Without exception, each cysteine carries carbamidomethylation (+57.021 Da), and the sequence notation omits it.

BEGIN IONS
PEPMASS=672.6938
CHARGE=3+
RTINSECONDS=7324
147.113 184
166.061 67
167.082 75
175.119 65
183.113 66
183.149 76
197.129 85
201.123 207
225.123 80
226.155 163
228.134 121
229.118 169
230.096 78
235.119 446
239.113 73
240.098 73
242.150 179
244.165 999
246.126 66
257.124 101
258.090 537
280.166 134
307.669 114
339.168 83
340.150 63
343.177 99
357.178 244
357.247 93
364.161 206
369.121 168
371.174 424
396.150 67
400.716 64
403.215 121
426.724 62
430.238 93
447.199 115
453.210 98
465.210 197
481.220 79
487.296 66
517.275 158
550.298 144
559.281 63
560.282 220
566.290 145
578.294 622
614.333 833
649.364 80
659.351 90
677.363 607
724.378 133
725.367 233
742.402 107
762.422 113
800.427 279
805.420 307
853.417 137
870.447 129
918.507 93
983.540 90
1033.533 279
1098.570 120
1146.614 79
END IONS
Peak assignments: 147.11 (y1 +K) | 244.17 (y2 +P) | 357.25 (y3 +I) | 517.28 (y4 +C) | 614.33 (y5 +P) | 307.67 (y5++) | 870.45 (y7 +QQ) | 983.54 (y8 +L) | 1098.57 (y9 +D) | 235.12 (b2 +PH) | 364.16 (b3 +E) | 465.21 (b4 +T) | 578.29 (b5 +L) | 677.36 (b6 +V) | 805.42 (b7 +Q) | 403.22 (b7++) | 918.51 (b8 +L) | 1033.53 (b9 +D) | 1146.61 (b10 +L) | 226.16 (y2-H2O) | 725.37 (y6-NH3) | 853.42 (y7-NH3) | 447.20 (b4-H2O) | 560.28 (b5-H2O) | 659.35 (b6-H2O) | 550.30 (a5) | 649.36 (a6) | 201.12 (int. LD-CO) | 228.13 (int. VQ) | 229.12 (int. LD) | 230.10 (int. PC-CO) | 242.15 (int. QL) | 257.12 (int. QQ) | 258.09 (int. PC) | 357.18 (int. QLD) | 371.17 (int. PCI)
Interpretation: PHETLVQLDLQQPCIPK (confidence 99%)
PTMs: only the fixed ones; Error: +4.2 ppm; Matched intensity: 77%; Cleavages seen: 14 of 16; Protein match: DUF3810 domain-containing protein (C23H3.2, H2KYX4); Residues: 257-273; Measured neutral mass: 2015.060 Da; Residues whose order the peaks leave open: P1-H2

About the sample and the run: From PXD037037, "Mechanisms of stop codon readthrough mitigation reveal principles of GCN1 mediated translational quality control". Species in the dataset: Caenorhabditis elegans and Homo sapiens. Enzyme: trypsin. The peptide ions were fragmented by HCD; the mass spectrometer was Q Exactive HF.